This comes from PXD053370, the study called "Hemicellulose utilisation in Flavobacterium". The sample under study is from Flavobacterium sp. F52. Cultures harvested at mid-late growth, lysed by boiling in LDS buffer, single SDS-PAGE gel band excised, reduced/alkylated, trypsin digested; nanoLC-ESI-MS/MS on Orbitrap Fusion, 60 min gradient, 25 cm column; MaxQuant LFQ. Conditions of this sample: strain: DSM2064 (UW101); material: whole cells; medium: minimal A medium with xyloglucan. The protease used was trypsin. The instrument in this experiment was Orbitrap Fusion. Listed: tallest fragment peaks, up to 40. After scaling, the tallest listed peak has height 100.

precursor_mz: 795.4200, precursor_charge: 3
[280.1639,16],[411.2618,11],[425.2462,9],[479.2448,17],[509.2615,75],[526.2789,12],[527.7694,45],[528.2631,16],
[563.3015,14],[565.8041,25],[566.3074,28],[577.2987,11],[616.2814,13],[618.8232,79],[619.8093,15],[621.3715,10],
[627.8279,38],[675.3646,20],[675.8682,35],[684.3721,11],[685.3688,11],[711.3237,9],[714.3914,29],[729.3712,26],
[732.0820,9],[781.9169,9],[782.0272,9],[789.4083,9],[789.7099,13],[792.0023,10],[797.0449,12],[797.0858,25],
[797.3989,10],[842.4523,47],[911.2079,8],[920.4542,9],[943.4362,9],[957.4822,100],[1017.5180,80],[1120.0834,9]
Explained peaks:
| m/z | ion |
|---|---|
| 920.4542 | y9 |
| 1017.5180 | y10 +P |
| 509.2615 | y10^2 |
| 565.8041 | y11^2 +L |
| 714.3914 | y14^2 +PVT |
| 616.2814 | b6 |
| 729.3712 | b7 +I |
| 842.4523 | b8 +I |
| 957.4822 | b9 +D |
| 479.2448 | b9^2 |
| 527.7694 | b10^2 +P |
| 577.2987 | b11^2 +V |
| 627.8279 | b12^2 +T |
| 684.3721 | b13^2 +L |
| 618.8232 | b12-H2O^2 |
| 675.3646 | b13-H2O^2 |
| 675.8682 | b13-NH3^2 |
| 789.4083 | p-H2O^3 |
| 411.2618 | int(PVTL) |
| 566.3074 | y11^2 13C |
Peptide: RAEAGMIIDPVTLPTNSTIADAK
Conf.: 90%
Other candidates: none found
Modified residues: none
Molecular formula: C102H174N28O35S
Theoretical neutral mass: 2383.2417 Da
Precursor error: -1.5 ppm
Matched intensity: 75%
Stretches of unproven order: R1-M6, T15-K23